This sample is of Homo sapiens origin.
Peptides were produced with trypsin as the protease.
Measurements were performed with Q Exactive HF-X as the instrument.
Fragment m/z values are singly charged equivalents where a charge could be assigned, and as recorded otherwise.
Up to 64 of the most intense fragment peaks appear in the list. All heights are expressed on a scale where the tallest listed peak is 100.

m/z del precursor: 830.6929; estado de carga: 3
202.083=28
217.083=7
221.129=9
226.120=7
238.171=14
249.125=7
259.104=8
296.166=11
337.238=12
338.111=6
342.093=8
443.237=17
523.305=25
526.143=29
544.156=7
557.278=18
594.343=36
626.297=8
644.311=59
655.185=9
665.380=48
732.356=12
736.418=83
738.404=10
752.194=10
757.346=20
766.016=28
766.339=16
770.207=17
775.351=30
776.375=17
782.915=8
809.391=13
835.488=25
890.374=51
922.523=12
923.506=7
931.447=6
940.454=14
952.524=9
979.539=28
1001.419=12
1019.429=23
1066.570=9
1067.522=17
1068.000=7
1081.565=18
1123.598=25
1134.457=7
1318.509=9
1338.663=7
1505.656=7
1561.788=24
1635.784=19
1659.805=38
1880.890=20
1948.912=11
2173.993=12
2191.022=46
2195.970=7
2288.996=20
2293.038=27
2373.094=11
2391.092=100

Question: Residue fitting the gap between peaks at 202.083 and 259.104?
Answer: Spacing 57.021 -> glycine (G), residue mass 57.021.

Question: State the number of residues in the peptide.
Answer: 27 residues long.

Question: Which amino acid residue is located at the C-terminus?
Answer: Lysine (K)

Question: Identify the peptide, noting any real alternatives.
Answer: SNGGGAS[+79.9663]PFHC[+57.0215]GGTGSGSVAAAGEVSK[+4.0251] (prob. 95%); SNGGGASPFHC[+57.0215]GGT[+79.9663]GSGSVAAAGEVSK[+4.0251] (prob. 5%)
The doubt is over which residue is modified.

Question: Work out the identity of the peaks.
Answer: b2 202.083, y2 238.171, b3 259.104, y3 337.238, y5 523.305, y6 594.343, y7 665.380, y8 736.418, y18-H2O 2+ 809.391, y9 835.488, y10 922.523, y20-H2O 2+ 931.447, y20 2+ 940.454, y11 979.539, y12 1066.570, y13 1123.598, y18 1635.784, y21-H3PO4 1948.912, y25-H3PO4 2191.022, y25 2288.996

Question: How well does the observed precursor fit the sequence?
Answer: We calculate m/z 830.6933, so the error is -0.5 ppm.

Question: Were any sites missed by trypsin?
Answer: No missed cleavages.

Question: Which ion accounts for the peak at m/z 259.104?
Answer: m/z 259.104: b3, the first 3 residues (SNG), charge 1+.